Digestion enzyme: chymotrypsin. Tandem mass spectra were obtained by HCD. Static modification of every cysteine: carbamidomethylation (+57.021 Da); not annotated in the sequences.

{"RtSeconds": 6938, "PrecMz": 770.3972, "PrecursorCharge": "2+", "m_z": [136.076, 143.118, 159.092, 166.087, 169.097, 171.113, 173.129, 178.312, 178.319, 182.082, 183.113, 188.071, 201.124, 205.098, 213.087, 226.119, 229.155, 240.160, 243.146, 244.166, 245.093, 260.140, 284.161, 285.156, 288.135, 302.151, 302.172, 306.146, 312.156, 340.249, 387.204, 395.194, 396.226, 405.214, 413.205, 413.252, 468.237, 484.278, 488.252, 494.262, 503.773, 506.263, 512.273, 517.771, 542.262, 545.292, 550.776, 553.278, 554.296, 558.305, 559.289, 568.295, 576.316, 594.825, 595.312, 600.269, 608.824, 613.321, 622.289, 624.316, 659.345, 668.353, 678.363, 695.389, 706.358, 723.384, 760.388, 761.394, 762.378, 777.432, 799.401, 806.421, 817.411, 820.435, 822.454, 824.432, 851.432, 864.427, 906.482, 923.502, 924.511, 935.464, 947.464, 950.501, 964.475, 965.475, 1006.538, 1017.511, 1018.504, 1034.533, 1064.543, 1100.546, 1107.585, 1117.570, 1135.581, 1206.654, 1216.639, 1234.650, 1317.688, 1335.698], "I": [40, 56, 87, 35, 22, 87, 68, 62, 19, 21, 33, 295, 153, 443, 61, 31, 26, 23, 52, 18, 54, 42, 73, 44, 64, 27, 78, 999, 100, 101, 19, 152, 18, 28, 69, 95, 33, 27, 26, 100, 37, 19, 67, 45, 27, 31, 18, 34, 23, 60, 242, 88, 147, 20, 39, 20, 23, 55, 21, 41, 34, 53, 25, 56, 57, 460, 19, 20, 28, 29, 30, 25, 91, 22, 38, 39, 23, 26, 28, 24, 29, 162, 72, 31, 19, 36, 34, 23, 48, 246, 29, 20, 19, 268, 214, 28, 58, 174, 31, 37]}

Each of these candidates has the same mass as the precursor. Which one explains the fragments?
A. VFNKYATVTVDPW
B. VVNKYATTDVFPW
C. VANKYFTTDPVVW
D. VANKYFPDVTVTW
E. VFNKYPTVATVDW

The peptide is VANKYFPDVTVTW (D). Ion matches (b and y): 8 for A, 4 for B, 11 for C, 21 for D and 3 for E.

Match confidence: 99%
Ions assigned:
Imm-Y: 136.076
a2: 143.118
Imm-W: 159.092
b2: 171.113
int(VT-CO): 173.129
int(VT-H2O): 183.113
int(VT): 201.124
y1: 205.098
int(PD): 213.087
int(NK): 243.146
int(TVT-H2O): 284.161
b3: 285.156
y2-H2O: 288.135
int(TVT): 302.172
y2: 306.146
int(PDV): 312.156
y3-H2O: 387.204
b4-NH3: 396.226
y3: 405.214
int(PDVT): 413.205
b4: 413.252
b8 2+: 468.237
y4-H2O: 488.252
y4: 506.263
int(PDVTV): 512.273
b9 2+: 517.771
int(NKYF): 553.278
b5-H2O: 558.305
b5-NH3: 559.289
b10 2+: 568.295
b5: 576.316
b11-H2O 2+: 608.824
int(PDVTVT): 613.321
b12-H2O 2+: 659.345
b12 2+: 668.353
a6: 695.389
b6-NH3: 706.358
b6: 723.384
precursor-H2O 2+: 761.394
y7-H2O: 799.401
y7: 817.411
b7: 820.435
b8: 935.464
y8: 964.475
a9: 1006.538
b9-NH3: 1017.511
b9: 1034.533
a10: 1107.585
b10-H2O: 1117.570
b10: 1135.581
a11: 1206.654
b11-H2O: 1216.639
b11: 1234.650
b12-H2O: 1317.688
b12: 1335.698